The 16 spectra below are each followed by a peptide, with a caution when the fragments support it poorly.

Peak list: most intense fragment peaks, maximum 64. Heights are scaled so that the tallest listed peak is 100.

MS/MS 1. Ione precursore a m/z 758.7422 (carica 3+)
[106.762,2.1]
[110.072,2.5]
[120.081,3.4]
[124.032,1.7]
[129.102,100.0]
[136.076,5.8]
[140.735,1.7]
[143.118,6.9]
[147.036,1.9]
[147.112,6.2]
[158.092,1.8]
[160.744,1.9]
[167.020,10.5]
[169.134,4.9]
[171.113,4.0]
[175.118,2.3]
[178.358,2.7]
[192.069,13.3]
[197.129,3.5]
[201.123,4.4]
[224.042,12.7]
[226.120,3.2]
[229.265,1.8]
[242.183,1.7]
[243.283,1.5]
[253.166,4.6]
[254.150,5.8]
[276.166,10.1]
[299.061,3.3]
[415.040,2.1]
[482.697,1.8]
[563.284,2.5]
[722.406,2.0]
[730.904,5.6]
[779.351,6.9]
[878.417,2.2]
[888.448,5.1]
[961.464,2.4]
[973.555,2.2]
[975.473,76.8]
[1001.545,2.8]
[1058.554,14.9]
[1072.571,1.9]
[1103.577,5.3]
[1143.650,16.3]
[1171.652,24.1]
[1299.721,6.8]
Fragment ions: 175.118: y1; 563.284: y5; 779.351: y7; 878.417: y8; 975.473: y9; 1103.577: y10; 722.406: y14^2; 888.448: b8; 1001.545: b9; 1058.554: b10; 1171.652: b11; 1299.721: b12; 158.092: y1-17; 1072.571: y20-17^2; 253.166: b2-17; 1143.650: a11; 143.118: int(GI-28); 169.134: int(PV-28); 171.113: int(GI); 197.129: int(PV); 120.081: imm. F
Potential peptides:
1. IRFPETSGIGIKPVSEE(+14.02)GTSR - 0.75
2. IRFPETSGIGIKPVSE(+14.02)EGTSR - 0.10
Positional isomers that this scan does not fully resolve.

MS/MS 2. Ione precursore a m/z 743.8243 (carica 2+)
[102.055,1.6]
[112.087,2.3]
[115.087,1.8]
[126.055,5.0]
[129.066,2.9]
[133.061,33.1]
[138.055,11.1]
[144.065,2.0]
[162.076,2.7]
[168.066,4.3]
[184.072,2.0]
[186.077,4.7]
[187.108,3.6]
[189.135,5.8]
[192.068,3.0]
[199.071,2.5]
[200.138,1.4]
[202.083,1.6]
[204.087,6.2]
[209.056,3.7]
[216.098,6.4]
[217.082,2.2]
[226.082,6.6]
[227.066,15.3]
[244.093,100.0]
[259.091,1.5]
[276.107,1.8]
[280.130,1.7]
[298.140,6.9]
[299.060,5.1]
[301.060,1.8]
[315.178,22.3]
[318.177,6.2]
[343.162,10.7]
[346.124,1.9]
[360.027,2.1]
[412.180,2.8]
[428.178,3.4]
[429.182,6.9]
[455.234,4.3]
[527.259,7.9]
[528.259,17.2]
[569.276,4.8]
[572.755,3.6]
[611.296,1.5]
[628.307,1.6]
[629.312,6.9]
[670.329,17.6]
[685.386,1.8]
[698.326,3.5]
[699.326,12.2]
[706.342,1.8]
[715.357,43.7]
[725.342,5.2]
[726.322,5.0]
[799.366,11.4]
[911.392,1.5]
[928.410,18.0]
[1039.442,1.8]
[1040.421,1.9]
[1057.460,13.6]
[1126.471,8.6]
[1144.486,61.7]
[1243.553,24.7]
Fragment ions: 189.135: y1; 318.177: y2; 455.234: y3; 569.276: y4; 670.329: y5; 799.366: y6; 928.410: y7; 1057.460: y8; 1144.486: y9; 572.755: y9^2; 1243.553: y10; 244.093: b2; 343.162: b3; 911.392: y7-17; 1039.442: y8-18; 1040.421: y8-17; 1126.471: y9-18; 226.082: b2-18; 227.066: b2-17; 412.180: b4-18; 216.098: a2; 187.108: int(VS); 199.071: int(SE-18); 217.082: int(SE); 259.091: int(EE); 346.124: int(SEE); 102.055: imm. E
Potential peptides:
1. DQVSEEETNHER(+14.02) - 0.70
2. DQVSEEETNHE(+14.02)R - 0.20
Positional isomers that this scan does not fully resolve.

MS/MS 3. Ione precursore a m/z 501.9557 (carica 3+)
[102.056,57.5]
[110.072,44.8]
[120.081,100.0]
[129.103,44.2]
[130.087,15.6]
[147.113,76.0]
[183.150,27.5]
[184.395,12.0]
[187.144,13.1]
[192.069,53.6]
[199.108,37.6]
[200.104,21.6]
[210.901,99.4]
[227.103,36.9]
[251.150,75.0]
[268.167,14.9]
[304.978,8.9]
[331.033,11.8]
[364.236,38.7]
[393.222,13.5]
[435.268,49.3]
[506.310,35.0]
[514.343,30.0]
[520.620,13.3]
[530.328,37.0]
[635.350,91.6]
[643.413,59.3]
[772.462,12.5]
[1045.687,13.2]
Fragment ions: 147.113: y1; 530.328: y5; 643.413: y6; 772.462: y7; 251.150: b2; 364.236: b3; 435.268: b4; 506.310: b5; 635.350: b6; 129.103: y1-18; 130.087: y1-17; 199.108: int(EP-28); 200.104: int(AQ); 227.103: int(EP); 393.222: int(HLAA); 102.056: imm. E; 110.072: imm. H
Potential peptides:
1. LHLAAEPELAQALK - 0.99

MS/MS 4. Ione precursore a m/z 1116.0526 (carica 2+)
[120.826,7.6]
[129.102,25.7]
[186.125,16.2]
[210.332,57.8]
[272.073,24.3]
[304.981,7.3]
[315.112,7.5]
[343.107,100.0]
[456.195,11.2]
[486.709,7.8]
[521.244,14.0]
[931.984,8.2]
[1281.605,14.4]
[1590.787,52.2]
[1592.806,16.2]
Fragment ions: 521.244: y4; 1281.605: y11; 1590.787: y14; 272.073: b2; 343.107: b3; 456.195: b4; 315.112: a3; 186.125: int(GK)
Potential peptides:
1. C[+71.0371]N[-17.0265]ALGKPVITATQMLDSMQR - 0.40

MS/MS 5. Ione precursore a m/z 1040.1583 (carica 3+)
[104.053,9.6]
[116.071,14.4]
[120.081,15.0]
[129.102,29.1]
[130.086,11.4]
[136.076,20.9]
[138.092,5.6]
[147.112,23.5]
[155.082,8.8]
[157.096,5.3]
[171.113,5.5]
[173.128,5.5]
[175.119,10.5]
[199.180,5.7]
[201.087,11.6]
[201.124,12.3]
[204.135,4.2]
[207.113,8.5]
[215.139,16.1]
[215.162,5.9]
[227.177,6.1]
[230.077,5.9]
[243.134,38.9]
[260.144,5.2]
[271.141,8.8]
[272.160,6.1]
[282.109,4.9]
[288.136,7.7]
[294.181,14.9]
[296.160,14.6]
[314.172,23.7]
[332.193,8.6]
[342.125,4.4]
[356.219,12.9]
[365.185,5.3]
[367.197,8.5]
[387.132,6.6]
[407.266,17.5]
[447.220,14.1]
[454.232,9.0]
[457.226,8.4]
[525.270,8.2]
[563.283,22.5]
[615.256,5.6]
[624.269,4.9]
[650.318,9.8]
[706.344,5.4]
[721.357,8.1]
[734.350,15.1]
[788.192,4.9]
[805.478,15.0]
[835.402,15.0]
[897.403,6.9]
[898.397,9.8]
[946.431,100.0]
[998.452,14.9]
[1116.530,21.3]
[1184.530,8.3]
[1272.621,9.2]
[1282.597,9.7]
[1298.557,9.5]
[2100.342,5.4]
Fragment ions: 147.112: y1; 204.135: y2; 332.193: y3; 447.220: y4; 734.350: y6; 946.431: y8; 1116.530: y10; 1272.621: y12; 998.452: y19^2; 201.087: b2; 314.172: b3; 706.344: b7; 129.102: y1-18; 130.086: y1-17; 296.160: b3-18; 367.197: b4-18; 454.232: b5-18; 525.270: b6-18; 155.082: int(PG); 157.096: int(GV); 171.113: int(GI); 260.144: int(C[+71.0371]I-28); 272.160: int(LAS); 288.136: int(C[+71.0371]I); 387.132: int(PDC[+71.0371]); 104.053: imm. M; 120.081: imm. F; 136.076: imm. Y
Potential peptides:
1. EALASAYPGVYMTGASFEGVGIPDC[+71.0371]IDQGK selected as M+1 - 0.90

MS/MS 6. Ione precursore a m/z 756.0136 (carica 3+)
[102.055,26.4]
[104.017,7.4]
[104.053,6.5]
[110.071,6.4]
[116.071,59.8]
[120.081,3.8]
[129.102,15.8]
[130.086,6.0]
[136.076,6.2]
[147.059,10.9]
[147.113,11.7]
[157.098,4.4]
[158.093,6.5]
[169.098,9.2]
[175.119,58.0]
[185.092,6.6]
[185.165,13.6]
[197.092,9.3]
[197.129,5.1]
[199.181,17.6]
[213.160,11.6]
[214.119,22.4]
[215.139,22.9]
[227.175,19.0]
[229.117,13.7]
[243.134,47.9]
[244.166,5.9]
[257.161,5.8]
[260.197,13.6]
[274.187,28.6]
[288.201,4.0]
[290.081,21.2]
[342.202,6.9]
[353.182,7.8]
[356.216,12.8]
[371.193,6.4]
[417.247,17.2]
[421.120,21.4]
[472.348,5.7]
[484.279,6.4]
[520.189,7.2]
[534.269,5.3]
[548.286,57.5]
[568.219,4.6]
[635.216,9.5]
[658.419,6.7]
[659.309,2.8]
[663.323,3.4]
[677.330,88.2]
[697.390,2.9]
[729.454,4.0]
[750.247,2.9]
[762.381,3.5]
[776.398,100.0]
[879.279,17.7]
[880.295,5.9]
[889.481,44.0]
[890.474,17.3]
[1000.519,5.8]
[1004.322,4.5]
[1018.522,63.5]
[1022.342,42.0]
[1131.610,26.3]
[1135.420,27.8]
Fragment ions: 175.119: y1; 274.187: y2; 417.247: y3; 548.286: y4; 677.330: y5; 776.398: y6; 889.481: y7; 1018.522: y8; 1131.610: y9; 290.081: b2; 421.120: b3; 520.189: b4; 635.216: b5; 750.247: b6; 879.279: b7; 1022.342: b8; 1135.420: b9; 158.093: y1-17; 257.161: y2-17; 1000.519: y8-18; 147.059: a1; 185.165: int(LV-28); 199.181: int(LL-28); 213.160: int(LV); 215.139: int(LE-28); 227.175: int(LL); 229.117: int(VE); 243.134: int(LE); 342.202: int(ELV); 356.216: int(LLE); 102.055: imm. E; 104.053: imm. M
Potential peptides:
1. C[+71.0371]DMVDDEE[+14.0157]LLELVEME[+14.0157]VR - 0.35

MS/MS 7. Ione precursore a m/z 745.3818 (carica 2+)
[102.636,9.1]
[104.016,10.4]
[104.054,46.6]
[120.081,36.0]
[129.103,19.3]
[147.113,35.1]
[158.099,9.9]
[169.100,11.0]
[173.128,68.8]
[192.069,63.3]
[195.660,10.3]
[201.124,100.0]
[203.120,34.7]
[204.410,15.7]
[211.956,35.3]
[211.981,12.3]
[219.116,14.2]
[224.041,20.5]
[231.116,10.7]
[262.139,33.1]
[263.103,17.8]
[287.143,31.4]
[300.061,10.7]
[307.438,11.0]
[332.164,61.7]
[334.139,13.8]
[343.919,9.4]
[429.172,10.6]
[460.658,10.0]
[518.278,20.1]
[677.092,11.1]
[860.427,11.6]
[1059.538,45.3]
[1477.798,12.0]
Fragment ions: 147.113: y1; 262.139: y2; 518.278: y4; 860.427: y7; 1059.538: y9; 201.124: b2; 332.164: b3; 129.103: y1-18; 173.128: a2; 203.120: int(MV-28); 231.116: int(MV); 429.172: int(AQND); 104.054: imm. M
Potential peptides:
1. SLMVAQNDIE(+14.02)IDK - 0.85

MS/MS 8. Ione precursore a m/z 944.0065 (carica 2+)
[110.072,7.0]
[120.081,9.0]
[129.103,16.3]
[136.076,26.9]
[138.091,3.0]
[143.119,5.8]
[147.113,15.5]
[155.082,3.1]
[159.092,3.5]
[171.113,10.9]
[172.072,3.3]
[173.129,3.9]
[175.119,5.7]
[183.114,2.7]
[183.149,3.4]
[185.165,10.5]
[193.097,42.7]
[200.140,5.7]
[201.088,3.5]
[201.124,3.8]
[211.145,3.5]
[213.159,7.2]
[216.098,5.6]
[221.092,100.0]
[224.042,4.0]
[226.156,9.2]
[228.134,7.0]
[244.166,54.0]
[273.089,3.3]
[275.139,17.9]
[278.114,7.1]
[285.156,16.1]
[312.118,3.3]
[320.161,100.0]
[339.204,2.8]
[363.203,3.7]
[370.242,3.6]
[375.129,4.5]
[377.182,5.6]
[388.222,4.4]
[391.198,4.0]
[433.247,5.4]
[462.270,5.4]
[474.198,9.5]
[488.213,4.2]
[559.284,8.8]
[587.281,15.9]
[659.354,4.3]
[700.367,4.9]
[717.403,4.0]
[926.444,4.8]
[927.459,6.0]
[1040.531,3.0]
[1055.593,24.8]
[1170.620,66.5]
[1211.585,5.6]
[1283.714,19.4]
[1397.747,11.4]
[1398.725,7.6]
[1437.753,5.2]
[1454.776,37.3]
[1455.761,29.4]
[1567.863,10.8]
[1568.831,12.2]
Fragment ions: 147.113: y1; 244.166: y2; 1055.593: y9; 1170.620: y10; 1283.714: y11; 1397.747: y12; 1454.776: y13; 1567.863: y14; 221.092: b2; 320.161: b3; 433.247: b4; 717.403: b7; 129.103: y1-18; 226.156: y2-18; 1437.753: y13-17; 587.281: b6-17; 700.367: b7-17; 193.097: a2; 143.119: int(LG-28); 171.113: int(LG); 172.072: int(GN); 185.165: int(VL-28); 200.140: int(NI-28); 213.159: int(VL); 228.134: int(NI); 285.156: int(LGN); 136.076: imm. Y
Potential peptides:
1. GYVLGNIDC[+71.0371]TIIAQ[-17.0265]KPK - 0.35

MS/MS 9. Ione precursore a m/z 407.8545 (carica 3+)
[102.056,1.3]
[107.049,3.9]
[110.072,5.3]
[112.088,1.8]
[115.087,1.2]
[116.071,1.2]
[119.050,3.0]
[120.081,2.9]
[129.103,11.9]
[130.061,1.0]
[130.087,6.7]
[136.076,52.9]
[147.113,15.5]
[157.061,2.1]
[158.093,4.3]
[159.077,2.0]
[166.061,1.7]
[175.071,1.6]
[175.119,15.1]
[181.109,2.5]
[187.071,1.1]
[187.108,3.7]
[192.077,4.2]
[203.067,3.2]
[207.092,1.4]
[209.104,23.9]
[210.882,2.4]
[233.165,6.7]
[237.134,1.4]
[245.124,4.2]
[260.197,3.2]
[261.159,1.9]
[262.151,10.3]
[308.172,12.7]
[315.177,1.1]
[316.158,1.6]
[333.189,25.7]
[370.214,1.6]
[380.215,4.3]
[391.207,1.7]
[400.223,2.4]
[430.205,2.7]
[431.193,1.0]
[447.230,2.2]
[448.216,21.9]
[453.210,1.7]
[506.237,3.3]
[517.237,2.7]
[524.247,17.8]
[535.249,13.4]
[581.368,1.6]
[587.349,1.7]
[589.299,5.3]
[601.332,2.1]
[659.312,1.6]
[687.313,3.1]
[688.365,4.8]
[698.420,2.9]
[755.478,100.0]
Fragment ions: 175.119: y1; 262.151: y2; 333.189: y3; 448.216: y4; 535.249: y5; 209.104: b2; 308.172: b3; 524.247: b5; 687.313: b6; 158.093: y1-17; 245.124: y2-17; 315.177: y3-18; 430.205: y4-18; 431.193: y4-17; 517.237: y5-18; 391.207: b4-18; 506.237: b5-18; 181.109: a2; 659.312: a6; 159.077: int(AS); 175.071: int(SN(+0.98)-28); 187.071: int(N(+0.98)A); 203.067: int(SN(+0.98)); 237.134: int(HV); 453.210: int(HVTD); 110.072: imm. H; 112.088: imm. R-17; 136.076: imm. Y
Potential peptides:
1. AHVTDYSN(+0.98)ASR - 0.99

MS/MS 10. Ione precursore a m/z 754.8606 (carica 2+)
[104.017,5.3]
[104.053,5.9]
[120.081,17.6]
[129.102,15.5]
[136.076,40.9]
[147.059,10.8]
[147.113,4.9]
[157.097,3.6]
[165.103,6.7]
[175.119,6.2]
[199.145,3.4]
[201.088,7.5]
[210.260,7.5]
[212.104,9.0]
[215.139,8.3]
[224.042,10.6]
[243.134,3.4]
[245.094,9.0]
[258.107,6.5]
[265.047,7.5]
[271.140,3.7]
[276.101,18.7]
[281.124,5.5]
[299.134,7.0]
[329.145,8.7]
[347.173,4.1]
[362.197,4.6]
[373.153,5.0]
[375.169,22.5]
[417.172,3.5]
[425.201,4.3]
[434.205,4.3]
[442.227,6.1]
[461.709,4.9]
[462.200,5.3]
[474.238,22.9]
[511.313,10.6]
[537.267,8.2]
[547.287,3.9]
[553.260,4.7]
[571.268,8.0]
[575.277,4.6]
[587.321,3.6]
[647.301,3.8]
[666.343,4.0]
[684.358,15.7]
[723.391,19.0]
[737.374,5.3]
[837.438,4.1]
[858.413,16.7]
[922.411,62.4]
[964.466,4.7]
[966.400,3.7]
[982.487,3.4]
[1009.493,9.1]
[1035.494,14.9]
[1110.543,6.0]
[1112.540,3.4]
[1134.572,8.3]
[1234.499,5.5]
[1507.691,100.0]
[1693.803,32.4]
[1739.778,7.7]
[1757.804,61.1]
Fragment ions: 175.119: y1; 922.411: y7; 461.709: y7^2; 1035.494: y8; 1134.572: y9; 276.101: b3; 375.169: b4; 474.238: b5; 587.321: b6; 858.413: b8; 347.173: a4; 104.053: imm. M
Potential peptides:
1. SGMVVIPC[+71.0371]SEM[+15.9949]LR - 0.45

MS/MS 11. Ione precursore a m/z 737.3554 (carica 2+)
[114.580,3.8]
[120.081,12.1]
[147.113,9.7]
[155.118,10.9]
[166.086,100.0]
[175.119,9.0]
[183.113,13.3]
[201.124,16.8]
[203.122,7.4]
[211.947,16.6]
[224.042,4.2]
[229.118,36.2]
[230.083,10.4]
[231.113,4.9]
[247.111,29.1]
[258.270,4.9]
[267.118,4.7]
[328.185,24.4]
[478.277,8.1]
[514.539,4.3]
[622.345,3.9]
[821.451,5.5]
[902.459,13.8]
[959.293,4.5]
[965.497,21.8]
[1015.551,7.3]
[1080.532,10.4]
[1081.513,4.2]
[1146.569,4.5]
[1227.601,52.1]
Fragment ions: 175.119: y1; 478.277: y4; 821.451: y7; 965.497: y9; 1080.532: y10; 1227.601: y11; 247.111: b2; 183.113: b2-64; 120.081: imm. F
Potential peptides:
1. VM(+15.99)FDGSSIE(+14.02)GFVR - 0.85

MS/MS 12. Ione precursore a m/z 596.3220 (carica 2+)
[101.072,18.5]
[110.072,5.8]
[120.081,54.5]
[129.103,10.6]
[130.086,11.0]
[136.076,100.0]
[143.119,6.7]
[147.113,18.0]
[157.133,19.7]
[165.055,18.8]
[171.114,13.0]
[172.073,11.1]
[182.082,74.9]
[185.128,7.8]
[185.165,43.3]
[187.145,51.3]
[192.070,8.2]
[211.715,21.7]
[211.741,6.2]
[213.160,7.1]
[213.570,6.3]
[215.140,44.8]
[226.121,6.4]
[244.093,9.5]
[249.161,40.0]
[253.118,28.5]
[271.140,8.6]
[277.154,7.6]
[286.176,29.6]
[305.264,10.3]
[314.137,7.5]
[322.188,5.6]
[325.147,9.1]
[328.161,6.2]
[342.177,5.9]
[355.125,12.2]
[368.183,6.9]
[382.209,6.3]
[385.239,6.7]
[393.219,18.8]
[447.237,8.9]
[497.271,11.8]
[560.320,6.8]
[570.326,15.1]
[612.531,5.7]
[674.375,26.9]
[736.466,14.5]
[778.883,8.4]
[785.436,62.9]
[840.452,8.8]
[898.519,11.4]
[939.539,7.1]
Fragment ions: 182.082: y1; 253.118: y2; 215.140: b2; 286.176: b3; 385.239: b4; 570.326: b6; 840.452: b9; 939.539: b10; 187.145: a2; 271.140: int(VGN); 328.161: int(GVGN); 342.177: int(QGVG); 101.072: imm. Q; 136.076: imm. Y
Potential peptides:
1. TIAVQGVGNVAY - 0.99

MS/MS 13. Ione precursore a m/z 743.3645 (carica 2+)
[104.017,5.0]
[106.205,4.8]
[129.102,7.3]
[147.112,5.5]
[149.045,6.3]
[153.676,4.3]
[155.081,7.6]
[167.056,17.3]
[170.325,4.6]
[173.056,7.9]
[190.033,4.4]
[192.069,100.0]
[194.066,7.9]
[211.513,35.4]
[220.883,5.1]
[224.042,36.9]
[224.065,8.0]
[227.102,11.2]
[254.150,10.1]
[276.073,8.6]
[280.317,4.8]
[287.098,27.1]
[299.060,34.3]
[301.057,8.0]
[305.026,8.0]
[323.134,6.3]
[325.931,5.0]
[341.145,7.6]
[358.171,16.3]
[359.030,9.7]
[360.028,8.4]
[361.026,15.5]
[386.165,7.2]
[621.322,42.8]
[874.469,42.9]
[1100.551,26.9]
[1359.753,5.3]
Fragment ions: 147.112: y1; 621.322: y5; 874.469: y8; 1100.551: y10; 173.056: b2; 287.098: b3; 386.165: b4; 129.102: y1-18; 358.171: a4; 254.150: int(PGV)
Potential peptides:
1. GDNVPEPGVPE(+14.02)SFK - 0.35

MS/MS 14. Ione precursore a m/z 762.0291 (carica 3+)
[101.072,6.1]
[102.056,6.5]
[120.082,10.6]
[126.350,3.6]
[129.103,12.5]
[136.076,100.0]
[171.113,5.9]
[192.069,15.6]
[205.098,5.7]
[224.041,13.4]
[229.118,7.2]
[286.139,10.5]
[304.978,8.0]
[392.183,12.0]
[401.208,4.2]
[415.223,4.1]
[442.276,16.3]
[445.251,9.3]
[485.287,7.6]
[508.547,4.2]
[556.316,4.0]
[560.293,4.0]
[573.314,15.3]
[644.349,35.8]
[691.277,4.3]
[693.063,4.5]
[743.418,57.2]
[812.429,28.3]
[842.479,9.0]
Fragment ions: 445.251: y4; 573.314: y5; 644.349: y6; 743.418: y7; 842.479: y8; 560.293: y10^2; 229.118: b2; 392.183: b3; 171.113: int(VA); 101.072: imm. Q; 102.056: imm. E; 136.076: imm. Y
Potential peptides:
1. IDYLTADEEDNYVVAQANAR(+14.02) - 0.35

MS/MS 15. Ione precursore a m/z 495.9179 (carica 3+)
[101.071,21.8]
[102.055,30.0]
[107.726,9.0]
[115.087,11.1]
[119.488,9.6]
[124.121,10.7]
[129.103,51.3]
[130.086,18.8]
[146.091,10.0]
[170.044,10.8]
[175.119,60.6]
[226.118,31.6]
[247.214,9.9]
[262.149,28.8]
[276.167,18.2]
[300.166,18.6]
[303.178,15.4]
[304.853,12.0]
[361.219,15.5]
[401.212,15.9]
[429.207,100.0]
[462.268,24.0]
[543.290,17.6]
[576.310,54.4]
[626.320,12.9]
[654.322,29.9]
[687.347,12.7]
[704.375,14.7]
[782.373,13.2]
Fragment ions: 175.119: y1; 262.149: y2; 361.219: y3; 462.268: y4; 576.310: y5; 704.375: y6; 300.166: b2; 429.207: b3; 654.322: b5; 782.373: b6; 687.347: y6-17; 401.212: a3; 226.118: int(PQ); 101.071: imm. Q; 102.055: imm. E
Potential peptides:
1. RE(+14.02)EPQQQNTVSR - 0.50
2. R(+14.02)EEPQQQNTVSR - 0.30
3. REE(+14.02)PQQQNTVSR - 0.05
Positional isomers that this scan does not fully resolve.

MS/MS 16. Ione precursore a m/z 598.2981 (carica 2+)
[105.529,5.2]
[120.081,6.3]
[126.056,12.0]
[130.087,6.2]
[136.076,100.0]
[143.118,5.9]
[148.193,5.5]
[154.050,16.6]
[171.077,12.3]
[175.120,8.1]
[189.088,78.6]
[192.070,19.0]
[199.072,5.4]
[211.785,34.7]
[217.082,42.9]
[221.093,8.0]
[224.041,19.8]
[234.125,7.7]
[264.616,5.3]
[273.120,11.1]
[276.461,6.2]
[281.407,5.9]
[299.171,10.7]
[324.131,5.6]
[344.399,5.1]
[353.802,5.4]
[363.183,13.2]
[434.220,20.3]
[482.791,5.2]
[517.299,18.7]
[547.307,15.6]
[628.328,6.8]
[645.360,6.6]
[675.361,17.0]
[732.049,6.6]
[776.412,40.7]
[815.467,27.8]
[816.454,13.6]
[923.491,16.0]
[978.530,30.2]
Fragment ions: 175.120: y1; 363.183: y3; 434.220: y4; 547.307: y5; 675.361: y6; 776.412: y7; 923.491: y8; 273.120: b3; 120.081: imm. F
Potential peptides:
1. ASNFTQLAGMR - 0.99

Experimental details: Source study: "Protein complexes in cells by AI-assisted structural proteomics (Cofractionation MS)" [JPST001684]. In terms of species, the sample is from Bacillus subtilis subsp. subtilis str. 168. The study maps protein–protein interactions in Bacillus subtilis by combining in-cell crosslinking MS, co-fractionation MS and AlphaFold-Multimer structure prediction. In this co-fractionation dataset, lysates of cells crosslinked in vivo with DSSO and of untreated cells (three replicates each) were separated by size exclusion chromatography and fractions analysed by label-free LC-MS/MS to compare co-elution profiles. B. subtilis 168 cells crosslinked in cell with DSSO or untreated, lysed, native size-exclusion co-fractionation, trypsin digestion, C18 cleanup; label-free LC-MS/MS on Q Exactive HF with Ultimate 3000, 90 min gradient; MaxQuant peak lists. Digest: trypsin.